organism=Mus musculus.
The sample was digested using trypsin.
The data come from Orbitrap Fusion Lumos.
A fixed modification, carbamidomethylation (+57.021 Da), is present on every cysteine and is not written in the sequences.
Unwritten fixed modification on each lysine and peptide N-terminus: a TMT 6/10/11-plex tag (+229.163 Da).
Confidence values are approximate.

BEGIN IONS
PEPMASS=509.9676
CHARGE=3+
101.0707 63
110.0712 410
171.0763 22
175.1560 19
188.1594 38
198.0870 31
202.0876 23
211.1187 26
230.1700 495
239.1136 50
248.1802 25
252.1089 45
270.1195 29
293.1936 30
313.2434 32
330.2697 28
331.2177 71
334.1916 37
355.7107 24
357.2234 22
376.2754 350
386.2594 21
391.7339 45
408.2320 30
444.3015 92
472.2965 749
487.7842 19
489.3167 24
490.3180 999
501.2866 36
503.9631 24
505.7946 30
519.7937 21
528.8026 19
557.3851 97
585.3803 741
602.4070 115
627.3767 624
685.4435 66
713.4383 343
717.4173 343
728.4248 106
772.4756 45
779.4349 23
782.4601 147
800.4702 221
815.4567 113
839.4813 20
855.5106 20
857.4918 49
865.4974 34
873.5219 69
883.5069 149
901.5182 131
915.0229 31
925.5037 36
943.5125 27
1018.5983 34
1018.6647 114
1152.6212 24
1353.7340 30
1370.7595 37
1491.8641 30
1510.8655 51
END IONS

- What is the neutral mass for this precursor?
  In daltons, 1526.881, from (m/z − 1.00728) × 3.

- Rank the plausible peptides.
  #1 ELLQSTHNK - 99%

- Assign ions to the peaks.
  imm. Q = 101.0707, imm. H = 110.0712, int(TH-CO) = 211.1187, cleaved tag = 230.1700, int(TH) = 239.1136, int(HN) = 252.1089, a1 = 331.2177, y4-H2O^2+ = 355.7107, y1 = 376.2754, y5^2+ = 408.2320, a2 = 444.3015, b2 = 472.2965, y2 = 490.3180, precursor-H2O^3+ = 503.9631, b7^2+ = 519.7937, y7^2+ = 528.8026, a3 = 557.3851, b3 = 585.3803, y3 = 627.3767, a4 = 685.4435, b4 = 713.4383, y4 = 728.4248, a5 = 772.4756, b5-H2O = 782.4601, b5 = 800.4702, y5 = 815.4567, a6 = 873.5219, b6-H2O = 883.5069, b6 = 901.5182, y6-H2O = 925.5037, y6 = 943.5125, b8 = 1152.6212

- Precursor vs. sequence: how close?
  The m/z should be 509.9680 in theory, so the error is -0.8 ppm.

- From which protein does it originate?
  Small ribosomal subunit protein mS29 (Dap3, Q9ER88), residues 160 to 168.

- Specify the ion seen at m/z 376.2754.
  m/z 376.2754: y1, the last residue (K), charge 1+.

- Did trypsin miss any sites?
  Count: 0.